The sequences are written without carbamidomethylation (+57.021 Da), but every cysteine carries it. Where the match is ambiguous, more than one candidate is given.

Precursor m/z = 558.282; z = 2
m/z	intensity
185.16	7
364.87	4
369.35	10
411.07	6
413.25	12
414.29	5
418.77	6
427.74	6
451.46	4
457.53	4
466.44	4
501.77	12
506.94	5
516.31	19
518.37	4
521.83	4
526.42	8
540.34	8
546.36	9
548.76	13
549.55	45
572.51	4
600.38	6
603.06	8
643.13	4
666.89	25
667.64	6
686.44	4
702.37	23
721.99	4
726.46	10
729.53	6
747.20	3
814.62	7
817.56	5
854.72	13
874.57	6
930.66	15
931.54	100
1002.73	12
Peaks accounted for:
ion	m/z
y3	369.35
y4	516.31
y5	702.37
y6	817.56
y7	874.57
y8	931.54
y8++	466.44
y9	1002.73
y9++	501.77
b2	185.16
b6	600.38
b7-H2O	729.53
precursor-H2O++	549.55
Hits:
* LAGGDWFTSR(+6.02) | very strong
Molecular formula: C44[13C]6H72N14O15
Calculated monoisotopic mass: 1114.5503 Da
Intensity explained: 56%
Cleavages seen: 7 of 9
Source protein: Serine/threonine-protein phosphatase 2A 65 kDa regulatory subunit A alpha isoform (Ppp2r1a, Q76MZ3)

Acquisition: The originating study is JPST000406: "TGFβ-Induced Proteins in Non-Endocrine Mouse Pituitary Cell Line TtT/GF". The origin of the sample is Mus musculus. Experimental condition: strain: TtT/GF; material: cultured cells; silac mix: vehicle (light) and SB431542 TGFβ receptor I inhibitor (heavy); fraction: fraction 24. The digesting enzyme was trypsin. Source instrument: LTQ Orbitrap. Fragment tolerance: 0.5 m/z.